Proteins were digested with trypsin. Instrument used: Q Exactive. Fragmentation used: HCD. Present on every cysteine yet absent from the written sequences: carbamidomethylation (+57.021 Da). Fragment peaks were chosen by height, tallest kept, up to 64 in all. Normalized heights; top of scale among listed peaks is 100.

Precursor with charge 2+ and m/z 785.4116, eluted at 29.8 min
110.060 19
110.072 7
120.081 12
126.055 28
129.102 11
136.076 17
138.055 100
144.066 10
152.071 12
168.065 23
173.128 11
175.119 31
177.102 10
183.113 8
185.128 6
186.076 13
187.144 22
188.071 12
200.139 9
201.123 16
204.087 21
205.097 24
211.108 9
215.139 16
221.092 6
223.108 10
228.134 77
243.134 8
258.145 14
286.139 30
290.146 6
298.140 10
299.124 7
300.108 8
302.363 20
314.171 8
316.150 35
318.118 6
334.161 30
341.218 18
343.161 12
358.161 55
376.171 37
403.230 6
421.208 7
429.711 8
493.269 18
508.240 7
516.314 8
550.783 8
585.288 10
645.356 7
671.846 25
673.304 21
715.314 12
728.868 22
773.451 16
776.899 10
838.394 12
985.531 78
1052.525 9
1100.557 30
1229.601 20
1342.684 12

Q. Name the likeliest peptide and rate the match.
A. LNLEDPDKELLDR - confident

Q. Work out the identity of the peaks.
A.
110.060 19 ?
110.072 7 ?
120.081 12 ?
126.055 28 ?
129.102 11 ?
136.076 17 ?
138.055 100 ?
144.066 10 ?
152.071 12 ?
168.065 23 ?
173.128 11 ?
175.119 31 y1+
177.102 10 ?
183.113 8 ?
185.128 6 ?
186.076 13 ?
187.144 22 ?
188.071 12 ?
200.139 9 a2+
201.123 16 ?
204.087 21 ?
205.097 24 ?
211.108 9 b2-NH3+
215.139 16 ?
221.092 6 ?
223.108 10 ?
228.134 77 b2+
243.134 8 ?
258.145 14 ?
286.139 30 ?
290.146 6 y2+
298.140 10 ?
299.124 7 ?
300.108 8 ?
302.363 20 ?
314.171 8 ?
316.150 35 ?
318.118 6 ?
334.161 30 ?
341.218 18 b3+
343.161 12 ?
358.161 55 internal-LED
376.171 37 ?
403.230 6 y3+
421.208 7 ?
429.711 8 ?
493.269 18 y8++
508.240 7 ?
516.314 8 y4+
550.783 8 y9++
585.288 10 b5+
645.356 7 y5+
671.846 25 y11++
673.304 21 ?
715.314 12 ?
728.868 22 y12++
773.451 16 y6+
776.899 10 parent-NH3++
838.394 12 ?
985.531 78 y8+
1052.525 9 ?
1100.557 30 y9+
1229.601 20 y10+
1342.684 12 y11+

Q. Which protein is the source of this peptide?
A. Dot/Icm T4SS effector Lem21 (lem21, A0AAN5PZX5), residues 348 to 360 (not unique: other genes encoding it, 1).

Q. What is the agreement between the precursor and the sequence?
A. The calculated m/z equals 785.4096; accordingly, the error equals +2.6 ppm.

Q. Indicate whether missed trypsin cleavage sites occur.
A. Missed cleavages: 1; C-terminal to K8.